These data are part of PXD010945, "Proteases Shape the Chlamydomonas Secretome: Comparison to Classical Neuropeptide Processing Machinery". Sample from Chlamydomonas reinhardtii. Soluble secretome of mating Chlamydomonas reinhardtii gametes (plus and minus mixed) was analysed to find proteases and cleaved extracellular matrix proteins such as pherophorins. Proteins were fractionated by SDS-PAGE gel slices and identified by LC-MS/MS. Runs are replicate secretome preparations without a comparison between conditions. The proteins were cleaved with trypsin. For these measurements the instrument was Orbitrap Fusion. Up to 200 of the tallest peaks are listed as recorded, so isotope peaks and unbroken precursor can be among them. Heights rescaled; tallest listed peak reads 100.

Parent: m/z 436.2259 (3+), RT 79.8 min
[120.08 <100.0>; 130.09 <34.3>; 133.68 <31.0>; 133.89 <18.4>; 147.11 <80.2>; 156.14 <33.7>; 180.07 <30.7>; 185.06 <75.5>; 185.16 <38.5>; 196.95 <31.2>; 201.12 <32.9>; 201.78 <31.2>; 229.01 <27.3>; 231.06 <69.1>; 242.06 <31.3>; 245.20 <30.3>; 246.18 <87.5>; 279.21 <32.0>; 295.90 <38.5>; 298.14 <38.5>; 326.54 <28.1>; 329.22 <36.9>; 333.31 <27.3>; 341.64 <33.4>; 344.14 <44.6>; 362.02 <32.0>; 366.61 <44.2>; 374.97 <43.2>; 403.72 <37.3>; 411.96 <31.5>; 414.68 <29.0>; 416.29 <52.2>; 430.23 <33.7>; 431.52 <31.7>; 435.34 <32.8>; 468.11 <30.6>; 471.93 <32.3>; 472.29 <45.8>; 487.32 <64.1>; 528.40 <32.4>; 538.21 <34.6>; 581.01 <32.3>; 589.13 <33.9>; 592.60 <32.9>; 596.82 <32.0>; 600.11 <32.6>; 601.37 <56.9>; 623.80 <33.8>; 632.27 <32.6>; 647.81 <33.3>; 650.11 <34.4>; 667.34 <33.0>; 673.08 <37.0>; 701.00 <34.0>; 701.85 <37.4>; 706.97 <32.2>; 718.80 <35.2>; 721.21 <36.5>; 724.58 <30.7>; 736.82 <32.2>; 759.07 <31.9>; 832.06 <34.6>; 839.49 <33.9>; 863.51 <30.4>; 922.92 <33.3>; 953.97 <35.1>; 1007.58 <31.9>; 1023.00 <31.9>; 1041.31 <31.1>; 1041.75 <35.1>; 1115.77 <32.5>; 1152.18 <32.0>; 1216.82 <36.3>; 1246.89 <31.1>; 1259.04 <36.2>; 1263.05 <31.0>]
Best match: DDLFNTNAGIVK (99%)
Molecular formula: C57H91N15O20; Calculated monoisotopic mass: 1305.6565 Da; Intensity explained: 21%; Bonds covered: 7 of 11; Protein: malate dehydrogenase (MDH2, P93106); Stretches of unproven order: F4-T6, G9-I10
Peak identities: 147.11 [y1], 246.18 [y2], 416.29 [y4], 487.32 [y5], 601.37 [y6], 231.06 [b2], 344.14 [b3], 130.09 [y1-NH3], 120.08 [immonium F]